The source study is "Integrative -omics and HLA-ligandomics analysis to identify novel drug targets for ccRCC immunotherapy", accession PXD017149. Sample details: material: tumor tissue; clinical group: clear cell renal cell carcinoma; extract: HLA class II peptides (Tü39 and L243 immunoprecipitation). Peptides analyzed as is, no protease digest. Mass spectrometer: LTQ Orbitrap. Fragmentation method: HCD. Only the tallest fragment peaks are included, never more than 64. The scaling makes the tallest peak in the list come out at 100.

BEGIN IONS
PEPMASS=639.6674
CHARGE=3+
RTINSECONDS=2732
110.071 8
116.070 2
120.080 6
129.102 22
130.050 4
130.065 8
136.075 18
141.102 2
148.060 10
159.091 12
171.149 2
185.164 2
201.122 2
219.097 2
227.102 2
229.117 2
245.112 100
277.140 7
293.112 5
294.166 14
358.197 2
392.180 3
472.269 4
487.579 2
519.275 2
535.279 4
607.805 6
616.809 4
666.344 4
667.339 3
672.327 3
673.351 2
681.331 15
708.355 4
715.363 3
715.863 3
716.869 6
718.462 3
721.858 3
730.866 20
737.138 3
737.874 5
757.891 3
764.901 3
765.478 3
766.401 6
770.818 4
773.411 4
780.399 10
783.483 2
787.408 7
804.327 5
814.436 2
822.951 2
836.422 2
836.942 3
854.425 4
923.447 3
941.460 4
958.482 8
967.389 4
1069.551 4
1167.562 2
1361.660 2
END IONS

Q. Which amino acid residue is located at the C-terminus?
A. Glutamate, E.

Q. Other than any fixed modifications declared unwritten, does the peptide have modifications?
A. Nope.

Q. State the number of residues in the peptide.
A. Residues: 16.

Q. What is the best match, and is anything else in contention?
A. HRPQFSTSKYEVVIPE (prob. 0.99)

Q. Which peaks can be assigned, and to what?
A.
148.06	y1 +E
245.11	y2 +P
358.20	y3 +I
294.17	b2 +HR
519.28	b4 +PQ
666.34	b5 +F
854.43	b7 +ST
941.46	b8 +S
1069.55	b9 +K
535.28	b9(2+)
616.81	b10(2+) +Y
1361.66	b11 +E
681.33	b11(2+)
730.87	b12(2+) +V
780.40	b13(2+) +V
836.94	b14(2+) +I
130.05	y1-H2O
227.10	y2-H2O
277.14	b2-NH3
923.45	b8-H2O
607.81	b10-H2O(2+)
672.33	b11-H2O(2+)
721.86	b12-H2O(2+)
201.12	int. EV-CO
229.12	int. EV
293.11	int. YE
392.18	int. YEV
110.07	imm H
120.08	imm F
136.08	imm Y

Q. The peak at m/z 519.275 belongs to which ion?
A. You are looking at b4 at m/z 519.275, which corresponds to the first 4 residues (HRPQ), charge 1+.

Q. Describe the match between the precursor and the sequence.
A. Theoretical m/z = 639.6670, thus error = +0.6 ppm.